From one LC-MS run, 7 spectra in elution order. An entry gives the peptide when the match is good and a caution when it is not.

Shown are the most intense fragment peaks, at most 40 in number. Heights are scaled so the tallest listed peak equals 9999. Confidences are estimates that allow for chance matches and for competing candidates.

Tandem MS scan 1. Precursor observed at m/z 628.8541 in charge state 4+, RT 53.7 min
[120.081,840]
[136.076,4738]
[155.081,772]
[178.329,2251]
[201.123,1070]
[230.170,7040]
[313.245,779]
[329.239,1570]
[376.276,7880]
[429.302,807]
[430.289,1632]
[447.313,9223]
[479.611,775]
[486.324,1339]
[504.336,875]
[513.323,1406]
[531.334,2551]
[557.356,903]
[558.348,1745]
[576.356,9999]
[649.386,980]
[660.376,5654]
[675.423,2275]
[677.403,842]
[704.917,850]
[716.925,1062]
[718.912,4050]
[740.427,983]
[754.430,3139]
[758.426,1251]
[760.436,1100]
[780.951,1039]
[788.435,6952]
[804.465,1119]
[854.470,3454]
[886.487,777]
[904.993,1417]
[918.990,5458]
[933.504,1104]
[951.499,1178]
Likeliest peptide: [TMT6plex]-VTTEQYQK[TMT6plex]AAEEVEAK[TMT6plex] as its M+1 isotope
Confidence: secure, 99%
Theoretical neutral mass: 2510.3837 Da
Share of listed intensity explained: 86%
Precursor neutral mass: 2511.387 Da (M+1 peak)
Assignments:
[120.081,840] unassigned
[136.076,4738] immonium Y
[155.081,772] unassigned
[178.329,2251] unassigned
[201.123,1070] unassigned
[230.170,7040] cleaved tag
[313.245,779] unassigned
[329.239,1570] b1
[376.276,7880] y1
[429.302,807] y2-H2O
[430.289,1632] b2
[447.313,9223] y2
[479.611,775] unassigned
[486.324,1339] int(QK[TMT6plex])
[504.336,875] unassigned
[513.323,1406] b3-H2O
[531.334,2551] b3
[557.356,903] unassigned
[558.348,1745] y3-H2O
[576.356,9999] y3
[649.386,980] int(YQK[TMT6plex])
[660.376,5654] b4
[675.423,2275] y4
[677.403,842] unassigned
[704.917,850] unassigned
[716.925,1062] y9 2+
[718.912,4050] b8 2+
[740.427,983] unassigned
[754.430,3139] b9 2+
[758.426,1251] unassigned
[760.436,1100] a5
[780.951,1039] y10 2+
[788.435,6952] b5
[804.465,1119] y5
[854.470,3454] b11 2+
[886.487,777] unassigned
[904.993,1417] unassigned
[918.990,5458] b12 2+
[933.504,1104] y6
[951.499,1178] b6

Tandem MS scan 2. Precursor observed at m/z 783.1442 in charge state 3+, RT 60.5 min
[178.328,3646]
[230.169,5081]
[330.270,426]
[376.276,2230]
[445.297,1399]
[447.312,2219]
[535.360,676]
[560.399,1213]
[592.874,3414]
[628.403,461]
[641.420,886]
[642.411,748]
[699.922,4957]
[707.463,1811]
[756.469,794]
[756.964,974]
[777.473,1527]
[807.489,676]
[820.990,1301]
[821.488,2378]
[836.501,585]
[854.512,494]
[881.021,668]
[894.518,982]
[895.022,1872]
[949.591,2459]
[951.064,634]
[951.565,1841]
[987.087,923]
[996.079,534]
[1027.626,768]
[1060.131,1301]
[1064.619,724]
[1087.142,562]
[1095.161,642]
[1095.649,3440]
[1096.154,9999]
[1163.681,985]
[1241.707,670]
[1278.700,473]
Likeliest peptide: [TMT6plex]-KSPVAK[TMT6plex]DVDLEFLAK[TMT6plex]
Confidence: uncertain, 55%
Close rivals: K[TMT6plex]SPVAK[TMT6plex]DVDLEFLAK[TMT6plex] - uncertain, 40%
Positional isomers that this scan does not fully resolve.
Precursor neutral mass: 2346.411 Da
Assignments (first sequence):
[178.328,3646] unassigned
[230.169,5081] cleaved tag
[330.270,426] a1
[376.276,2230] y1
[445.297,1399] b2
[447.312,2219] y2
[535.360,676] b6 2+
[560.399,1213] y3
[592.874,3414] b7 2+
[628.403,461] unassigned
[641.420,886] b4
[642.411,748] b8 2+
[699.922,4957] b9 2+
[707.463,1811] y4
[756.469,794] b10 2+
[756.964,974] b10 2+ iso1
[777.473,1527] parent-NH3 3+
[807.489,676] unassigned
[820.990,1301] b11 2+
[821.488,2378] b11 2+ iso1
[836.501,585] y5
[854.512,494] unassigned
[881.021,668] unassigned
[894.518,982] b12 2+
[895.022,1872] y12-NH3 2+
[949.591,2459] y6
[951.064,634] b13 2+
[951.565,1841] unassigned
[987.087,923] y14-NH3 2+
[996.079,534] unassigned
[1027.626,768] unassigned
[1060.131,1301] unassigned
[1064.619,724] y7
[1087.142,562] unassigned
[1095.161,642] unassigned
[1095.649,3440] unassigned
[1096.154,9999] unassigned
[1163.681,985] y8
[1241.707,670] unassigned
[1278.700,473] y9

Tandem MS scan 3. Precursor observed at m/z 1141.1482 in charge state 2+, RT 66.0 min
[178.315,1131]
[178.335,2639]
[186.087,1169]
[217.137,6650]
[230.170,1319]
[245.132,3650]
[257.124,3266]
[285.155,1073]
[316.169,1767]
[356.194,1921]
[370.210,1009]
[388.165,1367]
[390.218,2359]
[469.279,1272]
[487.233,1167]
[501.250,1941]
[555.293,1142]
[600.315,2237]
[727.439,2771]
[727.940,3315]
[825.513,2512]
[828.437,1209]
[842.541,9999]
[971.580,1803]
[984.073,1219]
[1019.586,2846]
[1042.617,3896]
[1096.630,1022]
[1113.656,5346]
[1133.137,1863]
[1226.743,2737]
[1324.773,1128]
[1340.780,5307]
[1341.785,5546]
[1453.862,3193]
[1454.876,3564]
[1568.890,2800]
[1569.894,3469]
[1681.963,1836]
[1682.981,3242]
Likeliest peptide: MIAGQVLDINLAAEPK[TMT6plex]VNR
Confidence: secure, 99%
Theoretical neutral mass: 2280.2827 Da
Error: -0.4 ppm
Share of listed intensity explained: 80%
Precursor neutral mass: 2280.282 Da
Assignments:
[178.315,1131] unassigned
[178.335,2639] unassigned
[186.087,1169] int(GQ)
[217.137,6650] a2
[230.170,1319] cleaved tag
[245.132,3650] b2
[257.124,3266] int(AGQ)
[285.155,1073] int(GQV)
[316.169,1767] b3
[356.194,1921] int(AGQV)
[370.210,1009] int(IAGQ)
[388.165,1367] unassigned
[390.218,2359] unassigned
[469.279,1272] unassigned
[487.233,1167] unassigned
[501.250,1941] b5
[555.293,1142] unassigned
[600.315,2237] b6
[727.439,2771] y11 2+
[727.940,3315] y11 2+ iso1
[825.513,2512] y5-NH3
[828.437,1209] b8
[842.541,9999] y5
[971.580,1803] y6
[984.073,1219] unassigned
[1019.586,2846] unassigned
[1042.617,3896] y7
[1096.630,1022] y8-NH3
[1113.656,5346] y8
[1133.137,1863] unassigned
[1226.743,2737] y9
[1324.773,1128] unassigned
[1340.780,5307] y10
[1341.785,5546] y10 iso1
[1453.862,3193] y11
[1454.876,3564] y11 iso1
[1568.890,2800] y12
[1569.894,3469] y12 iso1
[1681.963,1836] y13
[1682.981,3242] unassigned

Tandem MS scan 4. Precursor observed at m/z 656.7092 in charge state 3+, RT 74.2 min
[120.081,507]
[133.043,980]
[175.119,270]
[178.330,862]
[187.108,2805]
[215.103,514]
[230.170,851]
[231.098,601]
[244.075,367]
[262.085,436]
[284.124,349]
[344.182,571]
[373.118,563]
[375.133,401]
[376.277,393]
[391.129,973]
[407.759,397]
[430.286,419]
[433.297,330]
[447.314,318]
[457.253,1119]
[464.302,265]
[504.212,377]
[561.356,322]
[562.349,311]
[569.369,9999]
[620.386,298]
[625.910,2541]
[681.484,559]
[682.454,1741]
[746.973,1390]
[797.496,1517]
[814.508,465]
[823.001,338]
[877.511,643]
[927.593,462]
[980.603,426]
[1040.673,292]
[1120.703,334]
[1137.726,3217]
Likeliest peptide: DVC[Carbamidomethyl]TELLPLIK[TMT6plex]PQGR
Confidence: secure, 99%
Theoretical neutral mass: 1967.1077 Da
Error: -1.0 ppm
Share of listed intensity explained: 88%
Precursor neutral mass: 1967.106 Da
Assignments:
[120.081,507] unassigned
[133.043,980] immonium C(cam)
[175.119,270] y1
[178.330,862] unassigned
[187.108,2805] a2
[215.103,514] b2
[230.170,851] cleaved tag
[231.098,601] int(TE)
[244.075,367] int(C[Carbamidomethyl]T-H2O)
[262.085,436] int(C[Carbamidomethyl]T)
[284.124,349] unassigned
[344.182,571] int(TEL)
[373.118,563] int(C[Carbamidomethyl]TE-H2O)
[375.133,401] b3
[376.277,393] unassigned
[391.129,973] int(C[Carbamidomethyl]TE)
[407.759,397] y5 2+
[430.286,419] unassigned
[433.297,330] unassigned
[447.314,318] unassigned
[457.253,1119] y4
[464.302,265] y6 2+
[504.212,377] int(C[Carbamidomethyl]TEL)
[561.356,322] unassigned
[562.349,311] unassigned
[569.369,9999] y8 2+
[620.386,298] unassigned
[625.910,2541] y9 2+
[681.484,559] int(PLIK[TMT6plex])
[682.454,1741] y10 2+
[746.973,1390] y11 2+
[797.496,1517] y12 2+
[814.508,465] y5
[823.001,338] unassigned
[877.511,643] y13 2+
[927.593,462] y6
[980.603,426] unassigned
[1040.673,292] y7
[1120.703,334] y8-NH3
[1137.726,3217] y8

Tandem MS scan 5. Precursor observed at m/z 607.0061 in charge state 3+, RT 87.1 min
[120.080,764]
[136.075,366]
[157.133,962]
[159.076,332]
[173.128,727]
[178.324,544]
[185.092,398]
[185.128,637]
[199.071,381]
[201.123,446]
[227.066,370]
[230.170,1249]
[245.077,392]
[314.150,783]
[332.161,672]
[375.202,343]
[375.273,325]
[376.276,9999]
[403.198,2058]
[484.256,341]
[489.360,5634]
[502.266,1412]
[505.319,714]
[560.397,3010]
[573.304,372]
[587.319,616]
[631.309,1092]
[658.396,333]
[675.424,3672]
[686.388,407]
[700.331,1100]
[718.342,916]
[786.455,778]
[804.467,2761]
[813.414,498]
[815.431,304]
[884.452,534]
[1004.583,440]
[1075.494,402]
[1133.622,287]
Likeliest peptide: IAPSFAVESIEDALK[TMT6plex]
Confidence: secure, 99%
Theoretical neutral mass: 1817.9978 Da
Error: -0.7 ppm
Share of listed intensity explained: 86%
Precursor neutral mass: 1817.996 Da
Assignments:
[120.080,764] immonium F
[136.075,366] unassigned
[157.133,962] a2
[159.076,332] unassigned
[173.128,727] int(SI-CO)
[178.324,544] unassigned
[185.092,398] int(PS)
[185.128,637] b2
[199.071,381] unassigned
[201.123,446] int(SI)
[227.066,370] int(ED-H2O)
[230.170,1249] cleaved tag
[245.077,392] int(ED)
[314.150,783] int(PSF-H2O)
[332.161,672] int(PSF)
[375.202,343] unassigned
[375.273,325] unassigned
[376.276,9999] y1
[403.198,2058] int(APSF)
[484.256,341] unassigned
[489.360,5634] y2
[502.266,1412] int(PSFAV)
[505.319,714] unassigned
[560.397,3010] y3
[573.304,372] unassigned
[587.319,616] b6
[631.309,1092] int(PSFAVE)
[658.396,333] y4-NH3
[675.424,3672] y4
[686.388,407] b7
[700.331,1100] unassigned
[718.342,916] unassigned
[786.455,778] y5-H2O
[804.467,2761] y5
[813.414,498] unassigned
[815.431,304] b8
[884.452,534] b9-H2O
[1004.583,440] y7
[1075.494,402] unassigned
[1133.622,287] y8

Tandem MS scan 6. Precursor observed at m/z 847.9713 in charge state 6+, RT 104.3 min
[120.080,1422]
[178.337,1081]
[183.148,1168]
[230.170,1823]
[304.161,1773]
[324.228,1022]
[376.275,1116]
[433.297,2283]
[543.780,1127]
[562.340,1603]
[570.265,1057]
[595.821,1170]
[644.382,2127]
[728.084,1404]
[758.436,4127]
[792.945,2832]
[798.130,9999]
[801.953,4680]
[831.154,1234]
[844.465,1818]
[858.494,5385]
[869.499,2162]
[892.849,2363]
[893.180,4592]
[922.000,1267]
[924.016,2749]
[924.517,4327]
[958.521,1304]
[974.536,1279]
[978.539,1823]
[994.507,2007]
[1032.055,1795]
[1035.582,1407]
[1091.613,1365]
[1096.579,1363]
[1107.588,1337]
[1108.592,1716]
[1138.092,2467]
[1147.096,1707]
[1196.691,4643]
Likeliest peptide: [TMT6plex]-LLESK[TMT6plex]EELDSLMTDETIANVPILILGNK[TMT6plex]IDRPEAISEER as its M+1 isotope
Confidence: probable, 90%
Theoretical neutral mass: 5080.7826 Da
Share of listed intensity explained: 75%
Precursor neutral mass: 5081.784 Da (M+1 peak)
Assignments:
[120.080,1422] unassigned
[178.337,1081] unassigned
[183.148,1168] unassigned
[230.170,1823] cleaved tag
[304.161,1773] y2
[324.228,1022] int(PIL)
[376.275,1116] unassigned
[433.297,2283] unassigned
[543.780,1127] y9 2+
[562.340,1603] unassigned
[570.265,1057] unassigned
[595.821,1170] unassigned
[644.382,2127] b7 2+
[728.084,1404] y17 3+
[758.436,4127] b9 2+
[792.945,2832] b10-H2O 2+
[798.130,9999] y19 3+
[801.953,4680] b10 2+
[831.154,1234] y20 3+
[844.465,1818] unassigned
[858.494,5385] b11 2+
[869.499,2162] unassigned
[892.849,2363] y22 3+
[893.180,4592] y22 3+ iso1
[922.000,1267] y14 2+
[924.016,2749] b12 2+
[924.517,4327] b12 2+ iso1
[958.521,1304] unassigned
[974.536,1279] b13 2+
[978.539,1823] y15 2+
[994.507,2007] unassigned
[1032.055,1795] b14 2+
[1035.582,1407] unassigned
[1091.613,1365] y17 2+
[1096.579,1363] b15 2+
[1107.588,1337] unassigned
[1108.592,1716] unassigned
[1138.092,2467] b16-H2O 2+
[1147.096,1707] b16 2+
[1196.691,4643] y19 2+

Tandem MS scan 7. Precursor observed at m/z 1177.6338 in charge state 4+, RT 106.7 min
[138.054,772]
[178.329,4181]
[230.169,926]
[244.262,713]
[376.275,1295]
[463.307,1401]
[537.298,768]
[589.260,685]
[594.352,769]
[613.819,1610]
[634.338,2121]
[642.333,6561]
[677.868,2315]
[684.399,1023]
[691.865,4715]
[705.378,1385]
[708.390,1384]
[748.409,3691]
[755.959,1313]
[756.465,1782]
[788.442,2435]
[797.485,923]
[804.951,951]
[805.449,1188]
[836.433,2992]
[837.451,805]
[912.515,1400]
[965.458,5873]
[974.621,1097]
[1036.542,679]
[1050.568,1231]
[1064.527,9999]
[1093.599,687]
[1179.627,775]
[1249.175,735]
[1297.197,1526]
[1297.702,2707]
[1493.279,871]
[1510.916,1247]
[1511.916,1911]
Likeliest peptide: [TMT6plex]-FHGILDQGEGVLIIFDEPPVDK[TMT6plex]TYEAALETIQNMSK[TMT6plex] as its M+2 isotope
Confidence: probable, 90%
Theoretical neutral mass: 4704.4969 Da
Share of listed intensity explained: 47%
Precursor neutral mass: 4706.506 Da (M+2 peak)
Assignments:
[138.054,772] unassigned
[178.329,4181] unassigned
[230.169,926] cleaved tag
[244.262,713] unassigned
[376.275,1295] y1
[463.307,1401] y2
[537.298,768] unassigned
[589.260,685] unassigned
[594.352,769] y3
[613.819,1610] b9 2+
[634.338,2121] unassigned
[642.333,6561] b10 2+
[677.868,2315] unassigned
[684.399,1023] b4
[691.865,4715] b11 2+
[705.378,1385] unassigned
[708.390,1384] y4
[748.409,3691] b12 2+
[755.959,1313] unassigned
[756.465,1782] unassigned
[788.442,2435] unassigned
[797.485,923] b5
[804.951,951] b13 2+
[805.449,1188] b13 2+ iso1
[836.433,2992] y5
[837.451,805] unassigned
[912.515,1400] b6
[965.458,5873] unassigned
[974.621,1097] unassigned
[1036.542,679] unassigned
[1050.568,1231] y7
[1064.527,9999] unassigned
[1093.599,687] unassigned
[1179.627,775] y8
[1249.175,735] unassigned
[1297.197,1526] y19 2+
[1297.702,2707] y19 2+ iso1
[1493.279,871] unassigned
[1510.916,1247] unassigned
[1511.916,1911] unassigned

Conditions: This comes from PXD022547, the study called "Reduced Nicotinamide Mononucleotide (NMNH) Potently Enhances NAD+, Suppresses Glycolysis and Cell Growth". Taxon: Homo sapiens. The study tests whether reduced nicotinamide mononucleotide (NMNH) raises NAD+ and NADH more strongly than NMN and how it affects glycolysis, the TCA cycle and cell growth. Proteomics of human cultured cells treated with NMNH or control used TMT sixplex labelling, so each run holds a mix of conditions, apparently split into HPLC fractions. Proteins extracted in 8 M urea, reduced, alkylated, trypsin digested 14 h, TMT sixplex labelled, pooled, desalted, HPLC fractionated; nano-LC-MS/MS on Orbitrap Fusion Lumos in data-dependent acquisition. The proteins had been digested by trypsin. Spectra were recorded on Orbitrap Fusion Lumos using HCD fragmentation.